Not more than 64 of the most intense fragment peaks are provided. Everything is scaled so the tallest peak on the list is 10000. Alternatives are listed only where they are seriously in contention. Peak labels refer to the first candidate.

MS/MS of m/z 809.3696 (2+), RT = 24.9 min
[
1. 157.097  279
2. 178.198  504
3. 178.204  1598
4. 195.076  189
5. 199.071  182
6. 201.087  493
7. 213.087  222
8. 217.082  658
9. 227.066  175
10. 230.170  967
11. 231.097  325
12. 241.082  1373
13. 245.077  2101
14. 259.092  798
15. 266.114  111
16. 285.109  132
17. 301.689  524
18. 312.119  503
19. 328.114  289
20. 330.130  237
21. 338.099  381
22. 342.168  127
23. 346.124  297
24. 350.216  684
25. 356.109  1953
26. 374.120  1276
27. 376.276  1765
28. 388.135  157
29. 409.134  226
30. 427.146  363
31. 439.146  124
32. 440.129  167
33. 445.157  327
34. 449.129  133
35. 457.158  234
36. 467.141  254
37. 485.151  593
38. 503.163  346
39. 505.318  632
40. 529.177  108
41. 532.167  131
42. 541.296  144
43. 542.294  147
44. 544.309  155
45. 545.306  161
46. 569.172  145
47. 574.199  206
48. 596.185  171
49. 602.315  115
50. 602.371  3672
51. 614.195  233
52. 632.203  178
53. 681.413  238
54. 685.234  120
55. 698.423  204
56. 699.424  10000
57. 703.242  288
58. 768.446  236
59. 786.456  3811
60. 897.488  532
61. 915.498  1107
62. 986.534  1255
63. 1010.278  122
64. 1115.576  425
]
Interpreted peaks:
  376.28 y1
  505.32 y2
  602.37 y3
  699.42 y4
  786.46 y5
  915.50 y6
  986.53 y7
  1115.58 y8
  259.09 b2
  374.12 b3
  503.16 b4
  632.20 b5
  703.24 b6
  681.41 y4-H2O
  768.45 y5-H2O
  897.49 y6-H2O
  241.08 b2-H2O
  356.11 b3-H2O
  485.15 b4-H2O
  614.20 b5-H2O
  685.23 b6-H2O
  231.10 a2
  346.12 a3
  199.07 int ES-H2O
  201.09 int EA
  217.08 int ES
  227.07 int ED-H2O
  245.08 int ED
  312.12 int EEA-H2O
  330.13 int EEA
  445.16 int DEEA
  230.17 intact tag
Candidates, best first:
- EEDEEAESPPEK[+229.1629] (almost certain)
Formula: C64[13C]4H105N14[15N]O30
Cleavages seen: 10 of 11
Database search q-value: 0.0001
From protein: Nuclear ubiquitous casein and cyclin-dependent kinase substrate 1 (Nucks1, Q80XU3)
Residues: 207-218
Precursor neutral mass: 1616.725 Da
Order taken from the database: none

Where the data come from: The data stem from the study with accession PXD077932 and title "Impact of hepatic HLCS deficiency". The sample was prepared from Mus musculus. Conditions of this sample: run type: fraction series; material: liver; genotype: Hlcs floxed; time: 24 h fasted; tmt mix: eGFP-injected control and iCre-injected Hlcs liver knockout; fraction: 4. Protein cleavage by trypsin. Recorded with HCD fragmentation (instrument: Orbitrap Fusion Lumos).